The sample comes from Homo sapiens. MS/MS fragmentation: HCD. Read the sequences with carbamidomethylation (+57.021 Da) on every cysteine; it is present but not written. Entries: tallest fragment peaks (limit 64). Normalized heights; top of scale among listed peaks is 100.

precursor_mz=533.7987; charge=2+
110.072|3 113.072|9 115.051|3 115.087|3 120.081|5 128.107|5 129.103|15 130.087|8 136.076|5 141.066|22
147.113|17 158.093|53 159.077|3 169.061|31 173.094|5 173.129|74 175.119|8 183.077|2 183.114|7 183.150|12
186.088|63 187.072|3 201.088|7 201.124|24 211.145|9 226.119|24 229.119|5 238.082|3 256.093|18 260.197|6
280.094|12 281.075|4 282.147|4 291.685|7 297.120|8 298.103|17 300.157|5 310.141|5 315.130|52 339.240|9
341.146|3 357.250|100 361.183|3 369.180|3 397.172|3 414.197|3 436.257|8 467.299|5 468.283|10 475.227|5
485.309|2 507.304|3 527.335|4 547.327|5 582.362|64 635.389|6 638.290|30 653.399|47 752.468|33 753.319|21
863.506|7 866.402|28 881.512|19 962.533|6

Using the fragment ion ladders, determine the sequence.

The precursor sits at m/z 533.7987 with charge 2+, so the neutral mass is 1065.583 Da.

y ions in order from the C-terminus, measured from water plus a proton (19.018):
y1 147.113: +128.095 = K
y2 260.197: +113.084 = L/I
y3 357.250: +97.053 = P
y4 485.309: +128.059 = Q
y5 582.362: +97.053 = P
y6 653.399: +71.037 = A
y7 752.468: +99.069 = V
y8 881.512: +129.044 = E
From the end of the y ladder to the whole peptide (MH+): 185.08 = a gap, perhaps A + N, or G + Q

b series from the N-terminal end, starting value H+ (1.007):
b2 186.088: +185.081 = a gap, perhaps A + N, or G + Q
b3 315.130: +129.042 = E
b4 414.197: +99.067 = V

That gives (185.081 Da)EVAPQPLK; these steps do not settle the rest. Leu and Ile weigh the same, so both are written L.

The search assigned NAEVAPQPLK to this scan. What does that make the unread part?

185.081: NA, 185.080 by calculation
Peptide mass: 1065.582 Da (calculated).

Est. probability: 99%
Peak assignments: 147.113 -> y1+ | 260.197 -> y2+ | 357.250 -> y3+ | 485.309 -> y4+ | 582.362 -> y5+ | 291.685 -> y5++ | 653.399 -> y6+ | 752.468 -> y7+ | 881.512 -> y8+ | 186.088 -> b2+ | 315.130 -> b3+ | 414.197 -> b4+ | 129.103 -> y1-H2O+ | 130.087 -> y1-NH3+ | 339.240 -> y3-H2O+ | 467.299 -> y4-H2O+ | 468.283 -> y4-NH3+ | 863.506 -> y8-H2O+ | 169.061 -> b2-NH3+ | 297.120 -> b3-H2O+ | 298.103 -> b3-NH3+ | 397.172 -> b4-NH3+ | 158.093 -> a2+ | 173.094 -> internal AE-CO | 183.077 -> internal AE-H2O | 183.150 -> internal PL-CO | 201.088 -> internal AE | 201.124 -> internal EV-CO | 211.145 -> internal PL | 226.119 -> internal PQ | 229.119 -> internal EV | 282.147 -> internal AEV-H2O | 300.157 -> internal AEV | 436.257 -> internal PQPL